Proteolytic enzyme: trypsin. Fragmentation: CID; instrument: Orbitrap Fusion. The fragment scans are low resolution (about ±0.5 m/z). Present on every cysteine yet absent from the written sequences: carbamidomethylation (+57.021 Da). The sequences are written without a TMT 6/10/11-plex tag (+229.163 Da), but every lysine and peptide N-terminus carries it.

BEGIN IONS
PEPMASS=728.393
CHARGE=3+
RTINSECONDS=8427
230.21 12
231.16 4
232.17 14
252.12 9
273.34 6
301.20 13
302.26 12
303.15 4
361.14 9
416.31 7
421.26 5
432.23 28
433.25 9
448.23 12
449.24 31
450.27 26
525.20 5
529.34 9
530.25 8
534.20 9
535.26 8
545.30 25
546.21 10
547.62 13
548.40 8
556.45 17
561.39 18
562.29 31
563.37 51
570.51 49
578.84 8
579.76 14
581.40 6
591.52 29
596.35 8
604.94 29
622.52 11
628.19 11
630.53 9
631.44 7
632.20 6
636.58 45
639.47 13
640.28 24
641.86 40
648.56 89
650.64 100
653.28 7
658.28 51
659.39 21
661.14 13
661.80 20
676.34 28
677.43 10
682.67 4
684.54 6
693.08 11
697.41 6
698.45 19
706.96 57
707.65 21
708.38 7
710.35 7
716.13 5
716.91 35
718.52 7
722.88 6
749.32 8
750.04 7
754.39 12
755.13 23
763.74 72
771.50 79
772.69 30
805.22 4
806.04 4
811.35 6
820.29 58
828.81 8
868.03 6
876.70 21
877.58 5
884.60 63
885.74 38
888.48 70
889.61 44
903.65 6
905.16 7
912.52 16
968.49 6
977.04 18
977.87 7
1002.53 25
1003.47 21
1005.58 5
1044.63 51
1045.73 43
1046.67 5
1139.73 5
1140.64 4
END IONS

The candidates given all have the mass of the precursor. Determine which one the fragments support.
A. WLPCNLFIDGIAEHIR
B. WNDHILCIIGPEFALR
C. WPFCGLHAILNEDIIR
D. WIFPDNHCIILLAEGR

D (WIFPDNHCIILLAEGR). The b and y ion matches total 4 for A, 6 for B, 5 for C and 24 for D.

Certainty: very strong
Matched peaks: 232.17 (y2), 361.14 (y3), 432.23 (y4), 545.30 (y5), 273.34 (y5++), 658.28 (y6), 771.50 (y7), 1044.63 (y9), 591.52 (y10++), 648.56 (y11++), 416.31 (b1), 529.34 (b2), 676.34 (b3), 888.48 (b5), 1002.53 (b6), 1139.73 (b7), 570.51 (b7++), 650.64 (b8++), 706.96 (b9++), 763.74 (b10++), 820.29 (b11++), 876.70 (b12++), 639.47 (y11-H2O++), 884.60 (y8 or y15++), 433.25 (y4 isotope), 546.21 (y5 isotope), 659.39 (y6 isotope), 677.43 (b3 isotope), 772.69 (y7 isotope), 889.61 (b5 isotope), 1003.47 (b6 isotope), 1045.73 (y9 isotope)